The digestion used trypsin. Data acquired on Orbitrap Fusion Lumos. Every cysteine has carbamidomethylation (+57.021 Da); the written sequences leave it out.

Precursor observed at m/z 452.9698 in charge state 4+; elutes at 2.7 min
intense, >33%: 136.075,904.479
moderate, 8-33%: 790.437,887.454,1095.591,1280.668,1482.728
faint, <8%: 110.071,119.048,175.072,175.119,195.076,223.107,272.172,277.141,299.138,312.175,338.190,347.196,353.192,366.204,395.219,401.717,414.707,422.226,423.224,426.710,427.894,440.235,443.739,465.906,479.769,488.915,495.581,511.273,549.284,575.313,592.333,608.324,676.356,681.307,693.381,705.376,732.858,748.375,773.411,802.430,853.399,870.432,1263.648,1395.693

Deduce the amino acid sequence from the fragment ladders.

The precursor ion (m/z 452.9698, charge 4+) has a neutral mass of 1807.850 Da.

y ions in order from the C-terminus, measured from water plus a proton (19.018):
y1 175.119: +156.101 = R
y2 312.175: +137.056 = H
y3 440.235: +128.060 = Q
y4 511.273: +71.038 = A
y5 608.324: +97.051 = P
y6 705.376: +97.052 = P
y7 802.430: +97.054 = P
y9 1095.591: +293.161 = maybe H + R; order not shown
y11 1280.668: +185.077 = maybe A + N, or G + Q; order not shown
y12 1395.693: +115.025 = D
y13 1482.728: +87.035 = S
Remaining mass between the last y ion and MH+: 326.13 = tentatively Y + Y

Result: (326.13 Da)SD(185.077 Da)(293.161 Da)PPPAQHR, incomplete where a mass is shown.

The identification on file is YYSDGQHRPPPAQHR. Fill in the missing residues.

YY accounts for the 326.13 gap (calc. 326.127).
GQ accounts for the 185.077 gap (calc. 185.080).
HR accounts for the 293.161 gap (calc. 293.160).
The peptide's calculated mass is 1807.850 Da.

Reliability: 99%
Annotation: {"110.07": "Imm-H", "136.08": "Imm-Y", "175.12": "y(1)", "299.14": "a(2)", "312.18": "y(2)", "353.19": "y(6)++", "401.72": "y(7)++", "422.23": "y(3)-H2O", "440.24": "y(3)", "465.91": "y(12)+++", "479.77": "y(8)++", "511.27": "y(4)", "608.32": "y(5)", "705.38": "y(6)", "732.86": "y(13)-H2O++", "802.43": "y(7)", "1095.59": "y(9)", "1263.65": "y(11)-NH3", "1280.67": "y(11)", "1395.69": "y(12)", "1482.73": "y(13)"}